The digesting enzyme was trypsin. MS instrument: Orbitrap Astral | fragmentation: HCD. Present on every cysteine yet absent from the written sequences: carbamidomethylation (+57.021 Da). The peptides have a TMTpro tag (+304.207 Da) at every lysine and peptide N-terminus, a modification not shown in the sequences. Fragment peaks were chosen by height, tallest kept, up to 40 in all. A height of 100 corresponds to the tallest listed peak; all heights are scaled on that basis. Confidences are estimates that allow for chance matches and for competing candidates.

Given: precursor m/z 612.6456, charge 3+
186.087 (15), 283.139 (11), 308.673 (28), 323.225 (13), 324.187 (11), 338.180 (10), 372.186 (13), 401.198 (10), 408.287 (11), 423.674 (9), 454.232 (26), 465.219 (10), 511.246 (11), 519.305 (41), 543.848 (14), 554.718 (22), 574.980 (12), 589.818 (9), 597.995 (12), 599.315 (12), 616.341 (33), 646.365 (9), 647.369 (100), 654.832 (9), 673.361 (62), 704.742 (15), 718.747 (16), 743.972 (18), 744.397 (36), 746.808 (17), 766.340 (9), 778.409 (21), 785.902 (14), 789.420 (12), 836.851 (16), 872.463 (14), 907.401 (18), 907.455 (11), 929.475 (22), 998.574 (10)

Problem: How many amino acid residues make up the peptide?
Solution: Length: 16 residues.

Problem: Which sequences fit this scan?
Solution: VDQMEGGAAGPSASVR
Match probability: 0.99

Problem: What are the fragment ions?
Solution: 186.087 is internal GGA; 308.673 is y6^2+; 519.305 is b2; 599.315 is y6-17; 616.341 is y6; 647.369 is b3; 673.361 is y7; 744.397 is y8; 778.409 is b4; 872.463 is y10; 907.455 is b5; 929.475 is y11

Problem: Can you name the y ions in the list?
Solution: y6, y7, y8, y10 and y11.